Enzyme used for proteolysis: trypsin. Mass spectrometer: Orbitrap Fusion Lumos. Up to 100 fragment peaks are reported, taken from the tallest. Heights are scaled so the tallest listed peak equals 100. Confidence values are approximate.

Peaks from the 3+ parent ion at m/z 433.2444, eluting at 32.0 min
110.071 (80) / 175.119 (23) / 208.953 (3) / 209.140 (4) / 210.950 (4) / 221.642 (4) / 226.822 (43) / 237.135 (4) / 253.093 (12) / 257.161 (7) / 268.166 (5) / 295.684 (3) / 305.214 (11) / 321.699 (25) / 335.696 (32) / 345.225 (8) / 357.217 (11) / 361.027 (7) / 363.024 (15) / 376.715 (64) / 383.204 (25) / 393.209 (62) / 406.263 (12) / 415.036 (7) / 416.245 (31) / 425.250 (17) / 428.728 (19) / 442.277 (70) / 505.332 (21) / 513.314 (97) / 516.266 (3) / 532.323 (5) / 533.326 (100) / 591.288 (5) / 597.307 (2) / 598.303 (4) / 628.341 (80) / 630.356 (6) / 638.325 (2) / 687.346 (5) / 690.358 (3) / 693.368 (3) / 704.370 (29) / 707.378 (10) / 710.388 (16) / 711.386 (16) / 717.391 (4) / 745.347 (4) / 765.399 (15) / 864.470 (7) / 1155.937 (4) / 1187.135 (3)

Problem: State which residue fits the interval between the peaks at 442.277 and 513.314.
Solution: Measured gap 71.037 versus residue mass 71.037: a match to alanine (A).

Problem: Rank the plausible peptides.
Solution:
  [+304.2071]-EVHDAPAVR | 99%

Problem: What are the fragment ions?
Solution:
mz,ion
533.326,b2
513.314,y5
110.071,imm(H)
628.341,y6
442.277,y4
393.209,b4²⁺
335.696,b3²⁺
383.204,y7²⁺
175.119,y1
505.332,a2
428.728,b5²⁺
425.250,y4-NH3
765.399,y7
253.093,HD internal
406.263,a1
305.214,whole tag
345.225,y3
864.470,y8
257.161,y5²⁺
268.166,PAV internal
237.135,VH internal
209.140,VH-CO internal
221.642,y4²⁺

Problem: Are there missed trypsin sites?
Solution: None were missed.

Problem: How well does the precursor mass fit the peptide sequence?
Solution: The m/z should be 433.2443 in theory, so the error is +0.2 ppm.

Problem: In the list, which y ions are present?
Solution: y1, y3, y4, y5, y6, y7 and y8.